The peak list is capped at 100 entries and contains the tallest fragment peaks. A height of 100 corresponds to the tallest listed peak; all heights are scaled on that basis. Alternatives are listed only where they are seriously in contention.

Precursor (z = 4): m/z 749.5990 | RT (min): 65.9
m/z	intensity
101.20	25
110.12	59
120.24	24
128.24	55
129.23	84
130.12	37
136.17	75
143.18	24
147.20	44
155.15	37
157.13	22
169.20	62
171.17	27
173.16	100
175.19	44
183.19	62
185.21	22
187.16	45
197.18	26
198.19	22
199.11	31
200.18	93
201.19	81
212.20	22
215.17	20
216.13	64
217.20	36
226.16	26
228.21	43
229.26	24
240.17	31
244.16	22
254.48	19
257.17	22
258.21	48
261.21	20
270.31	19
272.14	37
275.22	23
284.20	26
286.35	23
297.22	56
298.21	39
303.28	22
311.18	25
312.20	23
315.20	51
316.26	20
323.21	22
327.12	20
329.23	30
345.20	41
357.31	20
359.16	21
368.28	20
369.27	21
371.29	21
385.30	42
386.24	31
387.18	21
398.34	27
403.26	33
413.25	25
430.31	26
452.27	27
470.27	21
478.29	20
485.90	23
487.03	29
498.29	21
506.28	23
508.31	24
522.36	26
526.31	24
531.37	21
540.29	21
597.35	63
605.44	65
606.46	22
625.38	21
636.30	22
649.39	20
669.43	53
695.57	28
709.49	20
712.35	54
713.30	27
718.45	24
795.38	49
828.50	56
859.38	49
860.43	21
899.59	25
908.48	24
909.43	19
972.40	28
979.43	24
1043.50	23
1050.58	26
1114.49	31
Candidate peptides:
* VTNLSEQYQEM[Oxidation]KDDLAAALM[Oxidation]DGHQQK, 0.99
Theoretical neutral mass: 2994.3699 Da; Precursor error: -1.0 ppm; Precursor neutral mass: 2994.367 Da; Order not fixed by the main ion series: V1-N3, L4-A16
Peaks accounted for: 110.12 = imm H; 136.17 = imm Y; 147.20 = y1+; 173.16 = a2+; 183.19 = b2-H2O+; 257.17 = y2-H2O+; 275.22 = y2+; 297.22 = b3-H2O+; 315.20 = b3+; 385.30 = y3-H2O+; 403.26 = y3+; 430.31 = y7++; 498.29 = b5-NH3+; 522.36 = y9++ or y4-H2O+; 540.29 = y4+; 597.35 = y5+; 712.35 = y6+; 713.30 = y6+ 13C; 859.38 = y7+; 860.43 = y7+ 13C; 972.40 = y8+; 1043.50 = y9+; 1114.49 = y10+

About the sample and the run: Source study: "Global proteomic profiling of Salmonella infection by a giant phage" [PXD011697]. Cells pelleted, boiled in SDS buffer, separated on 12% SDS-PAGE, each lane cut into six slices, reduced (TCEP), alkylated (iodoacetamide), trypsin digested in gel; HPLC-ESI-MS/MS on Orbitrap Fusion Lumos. Conditions of this sample: organism: Salmonella enterica serovar Typhimurium; material: cells; medium: M9CA medium with glucose. Digestion of the proteins employed trypsin. Source instrument: Orbitrap Fusion Lumos. Fragment masses are of low resolution, good to about 0.5 m/z.